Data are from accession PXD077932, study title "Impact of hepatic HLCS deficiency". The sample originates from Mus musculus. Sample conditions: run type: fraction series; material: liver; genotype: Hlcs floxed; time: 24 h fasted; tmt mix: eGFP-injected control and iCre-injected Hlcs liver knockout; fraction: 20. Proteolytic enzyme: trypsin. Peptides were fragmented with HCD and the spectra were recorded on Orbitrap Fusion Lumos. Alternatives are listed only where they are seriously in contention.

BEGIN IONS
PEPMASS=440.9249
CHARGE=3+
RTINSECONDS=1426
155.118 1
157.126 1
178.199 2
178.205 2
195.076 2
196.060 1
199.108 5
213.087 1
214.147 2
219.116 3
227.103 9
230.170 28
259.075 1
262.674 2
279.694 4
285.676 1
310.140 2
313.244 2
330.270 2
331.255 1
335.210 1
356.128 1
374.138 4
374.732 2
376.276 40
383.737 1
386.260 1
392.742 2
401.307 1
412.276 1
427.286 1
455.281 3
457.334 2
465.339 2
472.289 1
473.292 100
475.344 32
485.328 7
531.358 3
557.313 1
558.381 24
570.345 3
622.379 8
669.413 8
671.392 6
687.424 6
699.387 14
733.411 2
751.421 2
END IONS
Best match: K(tmt)DPEM(ox)VK(tmt) [70%]; else (tmt)-KDPEM(ox)VK(tmt) [5%]; else something unlisted [25%]
Observed mass: 1319.753 Da
Peak labels for the first candidate: 473.292 b2+ | 376.276 y1+ | 475.344 y2+ | 230.170 whole tag | 558.381 y3-CH4SO+ | 699.387 b4+ | 227.103 internal PE | 622.379 y3+ | 671.392 a4+ | 687.424 y4-CH4SO+ | 199.108 internal PE-CO | 374.138 internal PEM(ox) | 570.345 b3+ | 455.281 b2-H2O+ | 330.270 a1+ | 733.411 y4-H2O+ | 751.421 y4+ | 457.334 y2-H2O+ | 285.676 b3++ | 356.128 internal PEM(ox)-H2O | 213.087 internal DP